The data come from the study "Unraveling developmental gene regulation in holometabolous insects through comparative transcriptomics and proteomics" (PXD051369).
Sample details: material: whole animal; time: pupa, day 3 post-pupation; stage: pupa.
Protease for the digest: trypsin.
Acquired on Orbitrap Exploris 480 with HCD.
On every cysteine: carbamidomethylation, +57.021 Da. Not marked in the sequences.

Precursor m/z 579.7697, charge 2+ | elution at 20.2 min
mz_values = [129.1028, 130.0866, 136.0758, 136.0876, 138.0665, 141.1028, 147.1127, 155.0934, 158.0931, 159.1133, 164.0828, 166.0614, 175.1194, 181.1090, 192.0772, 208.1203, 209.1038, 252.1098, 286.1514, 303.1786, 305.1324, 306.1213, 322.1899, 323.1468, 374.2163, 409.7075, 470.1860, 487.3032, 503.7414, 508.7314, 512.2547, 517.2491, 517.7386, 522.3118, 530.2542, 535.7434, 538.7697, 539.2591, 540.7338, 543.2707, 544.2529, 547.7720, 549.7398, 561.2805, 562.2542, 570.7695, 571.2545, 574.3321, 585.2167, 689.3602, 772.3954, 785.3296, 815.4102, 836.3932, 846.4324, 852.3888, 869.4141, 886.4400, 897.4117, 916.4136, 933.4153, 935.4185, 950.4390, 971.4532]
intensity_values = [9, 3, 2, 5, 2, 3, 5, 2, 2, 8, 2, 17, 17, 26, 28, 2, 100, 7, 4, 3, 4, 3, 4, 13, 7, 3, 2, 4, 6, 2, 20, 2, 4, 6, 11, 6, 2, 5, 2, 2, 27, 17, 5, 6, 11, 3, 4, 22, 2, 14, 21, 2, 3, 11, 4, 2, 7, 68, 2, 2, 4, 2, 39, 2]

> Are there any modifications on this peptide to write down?
Yes. Modification list: oxidation on M4.

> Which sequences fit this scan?
AHNM[Oxidation]DSLAQR
Certainty: confident, 99%

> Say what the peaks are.
b2 = 209.1038, y8-CH4SO = 886.4400, y8 = 950.4390, y9++ = 544.2529, a2 = 181.1090, y5 = 574.3321, y7-CH4SO = 772.3954, y9-CH4SO++ = 512.2547, y1 = 175.1194, prec-CH4SO++ = 547.7720, y6 = 689.3602, b3 = 323.1468, y7 = 836.3932, y3 = 374.2163, internal HN = 252.1098, y9-NH3++ = 535.7434, prec-NH3++ = 571.2545, y2-NH3 = 286.1514, y4 = 487.3032, y8-NH3 = 933.4153, y2 = 303.1786, prec-H2O++ = 570.7695, b3-NH3 = 306.1213, y1-NH3 = 158.0931, b4 = 470.1860, b7 = 785.3296

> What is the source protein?
Uncharacterized protein (A0A8R2M5H8), residues 57 to 66.

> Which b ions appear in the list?
b2, b3, b4 and b7.

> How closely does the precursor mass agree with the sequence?
Compared with the calculated m/z (579.7697), the error amounts to +0.1 ppm.